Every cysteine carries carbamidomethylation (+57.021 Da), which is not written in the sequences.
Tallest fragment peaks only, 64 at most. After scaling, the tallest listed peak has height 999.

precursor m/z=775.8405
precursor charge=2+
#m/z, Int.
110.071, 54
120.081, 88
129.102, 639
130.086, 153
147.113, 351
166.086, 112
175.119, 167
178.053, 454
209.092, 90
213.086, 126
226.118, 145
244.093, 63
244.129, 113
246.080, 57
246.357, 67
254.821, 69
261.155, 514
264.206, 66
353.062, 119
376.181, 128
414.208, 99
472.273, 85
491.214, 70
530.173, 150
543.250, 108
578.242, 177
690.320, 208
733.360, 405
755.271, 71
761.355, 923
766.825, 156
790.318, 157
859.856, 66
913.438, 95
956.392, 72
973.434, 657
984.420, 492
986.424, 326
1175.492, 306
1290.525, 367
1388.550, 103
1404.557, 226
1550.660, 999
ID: RQEEFAPDSDDNK [99%]
Modifications: none
Theoretical neutral mass: 1549.6645 Da
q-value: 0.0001
Precursor neutral mass: 1549.666 Da
Residues the ladder does not order: R1-E3, P7-D8
Annotation: 120.081: F immonium, 129.102: y1-H2O, 130.086: y1-NH3, 147.113: y1, 213.086: internal-PD, 244.129: y2-NH3, 261.155: y2, 376.181: y3, 414.208: b3, 491.214: y4, 530.173: internal-PDSDD, 543.250: b4, 578.242: y5, 690.320: b5, 733.360: a6, 761.355: b6, 766.825: p-H2O++, 790.318: y7, 973.434: b8, 1175.492: b10, 1290.525: b11, 1404.557: b12, 1550.660: p

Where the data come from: Biological source: Rattus norvegicus. Sample conditions: material: bone marrow mesenchymal stem cells (lysate); pull-down: IgG control; extract: immunoprecipitate. Digested with trypsin. Measured on Q Exactive. Peaks come from MaxQuant's processed lists, in which most multiply charged fragments are given as 1+.